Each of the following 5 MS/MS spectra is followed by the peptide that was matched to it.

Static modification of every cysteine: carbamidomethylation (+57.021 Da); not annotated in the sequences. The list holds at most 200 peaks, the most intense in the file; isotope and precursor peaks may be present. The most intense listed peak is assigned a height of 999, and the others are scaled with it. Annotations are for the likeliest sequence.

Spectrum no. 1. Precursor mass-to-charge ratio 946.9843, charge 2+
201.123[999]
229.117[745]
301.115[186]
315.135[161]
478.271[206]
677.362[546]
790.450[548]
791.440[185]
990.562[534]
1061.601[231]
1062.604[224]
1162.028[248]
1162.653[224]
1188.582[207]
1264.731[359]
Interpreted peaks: 201.123 a2+ | 229.117 b2+ | 301.115 AGDG internal | 478.271 y4+ | 677.362 y6+ | 790.450 y7+ | 990.562 y9+ | 1061.601 y10+ | 1062.604 y10+ M+1 | 1162.653 y11+
Plausible peptides: {"DIAGDGTTTATVLAQSMIK": "90%"}
PTMs: none
Monoisotopic mass: 1891.9561 Da

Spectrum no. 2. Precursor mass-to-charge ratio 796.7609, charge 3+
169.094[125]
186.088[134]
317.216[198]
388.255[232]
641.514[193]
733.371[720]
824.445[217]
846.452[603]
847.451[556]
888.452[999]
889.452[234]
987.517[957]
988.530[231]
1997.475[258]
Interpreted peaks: 186.088 GQ internal | 317.216 y3+ | 388.255 y4+ | 733.371 y7+ | 824.445 b8-CH4SO+ | 846.452 y8+ | 847.451 y8+ M+1 | 888.452 b8+ | 889.452 b8+ M+1 | 987.517 b9+
Plausible peptides: {"KAM[+15.9949]LEDIAVLTGGQVITEDAGLK": "90%"}
PTMs: oxidation on M3
Monoisotopic mass: 2387.2618 Da

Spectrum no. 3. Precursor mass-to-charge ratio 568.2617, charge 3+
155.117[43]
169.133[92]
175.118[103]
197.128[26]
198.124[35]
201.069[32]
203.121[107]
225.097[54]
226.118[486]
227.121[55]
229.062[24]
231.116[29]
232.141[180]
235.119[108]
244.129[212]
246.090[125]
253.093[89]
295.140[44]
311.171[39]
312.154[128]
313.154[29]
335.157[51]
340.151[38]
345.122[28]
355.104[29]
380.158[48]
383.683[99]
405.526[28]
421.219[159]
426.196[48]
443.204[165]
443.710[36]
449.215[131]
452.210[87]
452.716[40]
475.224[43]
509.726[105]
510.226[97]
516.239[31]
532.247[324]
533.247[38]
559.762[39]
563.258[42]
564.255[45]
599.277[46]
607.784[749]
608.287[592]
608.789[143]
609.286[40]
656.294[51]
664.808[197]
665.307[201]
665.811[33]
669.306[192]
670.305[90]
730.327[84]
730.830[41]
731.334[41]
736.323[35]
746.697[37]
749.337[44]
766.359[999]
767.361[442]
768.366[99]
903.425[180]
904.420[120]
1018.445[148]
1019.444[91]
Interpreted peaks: 169.133 PV-CO internal | 175.118 y1+ | 197.128 PV internal | 203.121 VM-CO internal | 225.097 DH-CO internal | 226.118 b3-H2O+ | 227.121 b3-H2O+ M+1 | 231.116 VM internal | 232.141 y2+ | 235.119 HP internal | 244.129 b3+ | 246.090 MN internal | 253.093 DH internal | 311.171 NPV internal | 312.154 PVD internal | 335.157 y7++ | 383.683 y8++ | 426.196 NPVD internal | 443.204 y9-H2O++ | 443.710 y9-H2O++ M+1 | 449.215 PVDH internal | 452.210 y9++ | 452.716 y9++ M+1 | 475.224 y5+ | 509.726 y10++ | 510.226 y10++ M+1 | 532.247 y6+ | 533.247 y6+ M+1 | 599.277 y12-NH3++ | 607.784 y12++ | 608.287 y12++ M+1 | 608.789 y12++ M+2 | 609.286 y12++ M+3 | 656.294 y13-NH3++ | 664.808 y13++ | 665.307 y13++ M+1 | 665.811 y13++ M+2 | 669.306 y7+ | 670.305 y7+ M+1 | 730.327 y14++ | 730.830 y14++ M+1 | 731.334 y14++ M+2 | 736.323 b15++ | 749.337 y8-NH3+ | 766.359 y8+ | 767.361 y8+ M+1 | 768.366 y8+ M+2 | 903.425 y9+ | 1018.445 y10+ | 1019.444 y10+ M+1
Plausible peptides: {"GSVMNPVDHPHGGGEGR": "99%"}
PTMs: none
Monoisotopic mass: 1701.7642 Da

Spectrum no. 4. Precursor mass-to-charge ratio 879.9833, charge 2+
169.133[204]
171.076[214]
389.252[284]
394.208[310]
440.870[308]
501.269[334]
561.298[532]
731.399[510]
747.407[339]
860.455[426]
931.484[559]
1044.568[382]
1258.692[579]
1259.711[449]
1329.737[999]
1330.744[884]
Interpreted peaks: 171.076 b2-H2O+ | 389.252 y3+ | 501.269 b6+ | 561.298 y5+ | 731.399 y7+ | 860.455 y8+ | 931.484 y9+ | 1044.568 y10+ | 1258.692 y12+ | 1329.737 y13+ | 1330.744 y13+ M+1
Plausible peptides: {"STAGIATLLAEGIGDTIR": "90%"}
PTMs: none
Monoisotopic mass: 1757.9523 Da

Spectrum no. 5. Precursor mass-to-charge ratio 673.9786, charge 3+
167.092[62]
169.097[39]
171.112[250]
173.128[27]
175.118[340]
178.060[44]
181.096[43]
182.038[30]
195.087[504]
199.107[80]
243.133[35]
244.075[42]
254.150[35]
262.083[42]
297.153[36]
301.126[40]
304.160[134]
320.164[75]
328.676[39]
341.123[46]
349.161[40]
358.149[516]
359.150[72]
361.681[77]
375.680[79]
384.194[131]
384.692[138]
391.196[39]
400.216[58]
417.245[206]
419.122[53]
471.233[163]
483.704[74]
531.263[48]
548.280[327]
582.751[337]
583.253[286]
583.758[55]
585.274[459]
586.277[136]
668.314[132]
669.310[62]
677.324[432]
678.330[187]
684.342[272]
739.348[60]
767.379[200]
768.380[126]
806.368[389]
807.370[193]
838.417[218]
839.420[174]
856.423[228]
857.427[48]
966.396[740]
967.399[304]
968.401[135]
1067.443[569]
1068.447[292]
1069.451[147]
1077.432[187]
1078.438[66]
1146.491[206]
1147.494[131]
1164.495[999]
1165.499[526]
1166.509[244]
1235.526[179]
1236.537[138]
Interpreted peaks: 167.092 a2+ | 169.097 AP internal | 171.112 PT-CO internal | 175.118 y1+ | 181.096 PT-H2O internal | 195.087 b2+ | 199.107 PT internal | 243.133 LE internal | 244.075 TC-H2O internal | 262.083 TC internal | 301.126 HY internal | 304.160 y2+ | 358.149 b3+ | 359.150 b3+ M+1 | 384.194 b7-H2O++ | 391.196 YLN internal | 400.216 y3-NH3+ | 417.245 y3+ | 419.122 CEE internal | 471.233 b4+ | 483.704 y7++ | 548.280 y4+ | 582.751 y9++ | 583.253 y9++ M+1 | 583.758 y9++ M+2 | 585.274 b5+ | 586.277 b5+ M+1 | 677.324 y5+ | 678.330 y5+ M+1 | 684.342 b6+ | 767.379 b7-H2O+ | 768.380 b7-H2O+ M+1 | 806.368 y6+ | 807.370 y6+ M+1 | 838.417 b8-H2O+ | 839.420 b8-H2O+ M+1 | 856.423 b8+ | 857.427 b8+ M+1 | 966.396 y7+ | 967.399 y7+ M+1 | 968.401 y7+ M+2 | 1067.443 y8+ | 1068.447 y8+ M+1 | 1069.451 y8+ M+2 | 1146.491 y9-H2O+ | 1147.494 y9-H2O+ M+1 | 1164.495 y9+ | 1165.499 y9+ M+1 | 1166.509 y9+ M+2 | 1235.526 y10+ | 1236.537 y10+ M+1
Plausible peptides: {"GHYLNVTAPTCEEMLER": "99%"}
PTMs: only the fixed ones
Monoisotopic mass: 2018.9190 Da

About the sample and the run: Hand-picked colonies rinsed in filtered seawater, collected on 0.2 µm filters and flash frozen; SDS protein extraction, tube-gel trypsin digestion; 4 h C18 nanoLC gradient on a Q Exactive HF, MS1 m/z 380-1280, data-dependent acquisition. Protease for the digest: trypsin. Instrument = Q Exactive HF.